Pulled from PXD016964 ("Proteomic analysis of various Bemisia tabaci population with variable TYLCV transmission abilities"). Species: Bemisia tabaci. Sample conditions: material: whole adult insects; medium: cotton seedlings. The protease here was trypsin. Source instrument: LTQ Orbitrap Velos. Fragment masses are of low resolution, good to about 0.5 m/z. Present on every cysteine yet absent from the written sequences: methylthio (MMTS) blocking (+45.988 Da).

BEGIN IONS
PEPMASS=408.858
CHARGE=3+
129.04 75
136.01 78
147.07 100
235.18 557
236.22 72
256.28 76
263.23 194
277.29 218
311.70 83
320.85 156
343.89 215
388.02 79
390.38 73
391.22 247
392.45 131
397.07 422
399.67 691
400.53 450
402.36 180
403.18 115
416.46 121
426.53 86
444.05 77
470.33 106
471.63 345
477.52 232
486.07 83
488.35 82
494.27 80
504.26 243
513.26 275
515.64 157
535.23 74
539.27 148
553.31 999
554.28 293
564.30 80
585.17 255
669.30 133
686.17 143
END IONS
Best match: AKPEITDSCSK, 99%
Monoisotopic mass: 1223.5526 Da
Backbone bonds with an ion: 5 of 10
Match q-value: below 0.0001
Organism: Bemisia tabaci
Stretches of unproven order: A1-K2, P3-I5, S8-S10
Assigned peaks: y9++ 513.26, y5 585.17, y6++ 343.89, b6++ 320.85, b5 539.27, y6 686.17, y4 470.33, y1 147.07, b6-H2O++ 311.70, y1-H2O 129.04